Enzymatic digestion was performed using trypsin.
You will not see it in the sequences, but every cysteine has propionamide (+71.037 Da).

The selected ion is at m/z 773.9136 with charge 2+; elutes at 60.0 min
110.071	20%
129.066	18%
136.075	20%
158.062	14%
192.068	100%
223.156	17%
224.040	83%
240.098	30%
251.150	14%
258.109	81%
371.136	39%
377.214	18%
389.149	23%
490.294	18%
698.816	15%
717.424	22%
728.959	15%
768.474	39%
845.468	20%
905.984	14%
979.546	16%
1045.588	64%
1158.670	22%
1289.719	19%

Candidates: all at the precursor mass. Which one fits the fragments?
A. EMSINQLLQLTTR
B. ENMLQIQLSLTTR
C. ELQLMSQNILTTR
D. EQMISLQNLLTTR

Choice D, EQMISLQNLLTTR. Match counts for b and y ions: 2 for A, 2 for B, 4 for C and 9 for D.

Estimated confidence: 0.99
Ion assignments: 377.214 y3, 490.294 y4, 717.424 y6, 845.468 y7, 1045.588 y9, 1158.670 y10, 1289.719 y11, 258.109 b2, 389.149 b3, 240.098 b2-H2O, 371.136 b3-H2O